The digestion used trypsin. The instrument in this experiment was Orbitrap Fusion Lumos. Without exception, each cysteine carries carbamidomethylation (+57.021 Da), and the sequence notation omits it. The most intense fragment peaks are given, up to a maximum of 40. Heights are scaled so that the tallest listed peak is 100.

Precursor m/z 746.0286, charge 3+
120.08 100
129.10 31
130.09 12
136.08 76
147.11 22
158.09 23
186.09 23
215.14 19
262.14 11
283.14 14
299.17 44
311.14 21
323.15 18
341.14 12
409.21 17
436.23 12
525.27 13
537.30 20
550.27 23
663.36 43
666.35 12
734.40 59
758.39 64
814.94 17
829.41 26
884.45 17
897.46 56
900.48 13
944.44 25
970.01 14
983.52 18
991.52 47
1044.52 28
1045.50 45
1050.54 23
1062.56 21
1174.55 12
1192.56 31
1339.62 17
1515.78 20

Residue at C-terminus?
Lysine [K].

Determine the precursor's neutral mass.
M = (m/z − 1.00728) × 3 = 2235.064 Da.

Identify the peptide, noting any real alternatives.
NAHLNIAYFFTDYEKFN[Deamidated]K, confident

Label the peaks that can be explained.
120.08 (immonium F) | 129.10 (y1-H2O) | 130.09 (y1-NH3) | 136.08 (immonium Y) | 147.11 (y1) | 158.09 (a2) | 186.09 (b2) | 262.14 (y2) | 283.14 (int YF-CO) | 299.17 (int NIA) | 311.14 (int YF) | 323.15 (b3) | 409.21 (y3) | 436.23 (b4) | 537.30 (y4) | 550.27 (b5) | 663.36 (b6) | 666.35 (y5) | 734.40 (b7) | 829.41 (y6) | 897.46 (b8) | 944.44 (y7) | 1044.52 (b9) | 1192.56 (y9) | 1339.62 (y10)

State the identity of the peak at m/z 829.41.
m/z 829.41 = y6; the last 6 residues (YEKFNK), charge 1+.

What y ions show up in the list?
y1, y2, y3, y4, y5, y6, y7, y9 and y10.

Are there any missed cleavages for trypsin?
n = 1; after K15.